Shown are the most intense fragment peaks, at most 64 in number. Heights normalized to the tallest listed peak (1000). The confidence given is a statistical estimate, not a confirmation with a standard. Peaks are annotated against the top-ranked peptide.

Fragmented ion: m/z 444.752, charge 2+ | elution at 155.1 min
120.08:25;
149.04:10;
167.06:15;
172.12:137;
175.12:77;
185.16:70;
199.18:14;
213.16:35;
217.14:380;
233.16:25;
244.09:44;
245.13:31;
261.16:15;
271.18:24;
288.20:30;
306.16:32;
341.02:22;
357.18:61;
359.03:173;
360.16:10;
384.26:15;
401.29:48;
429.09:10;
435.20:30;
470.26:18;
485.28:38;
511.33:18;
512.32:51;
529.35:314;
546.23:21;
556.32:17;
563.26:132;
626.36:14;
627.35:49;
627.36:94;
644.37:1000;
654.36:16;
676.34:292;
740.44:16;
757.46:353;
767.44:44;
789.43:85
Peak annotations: {"175.12": "y1", "288.20": "y2", "401.29": "y3", "529.35": "y4", "644.37": "y5", "757.46": "y6", "245.13": "b2", "360.16": "b3", "271.18": "y2-NH3", "384.26": "y3-NH3", "511.33": "y4-H2O", "512.32": "y4-NH3", "626.36": "y5-H2O", "627.35": "y5-NH3", "217.14": "a2", "244.09": "DQ internal", "357.18": "IDQ internal", "470.26": "IDQL internal"}
Leading candidate: MIDQLIR
Est. probability: 80%
Lower-ranked matches: MLDQLIR (prob. 20%)
I/L variants: identical fragment masses.

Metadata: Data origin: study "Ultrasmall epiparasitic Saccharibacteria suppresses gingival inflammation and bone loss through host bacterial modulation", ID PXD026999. Biological source: Schaalia odontolytica. Digestion: trypsin. Tandem mass spectra were obtained on Orbitrap Fusion.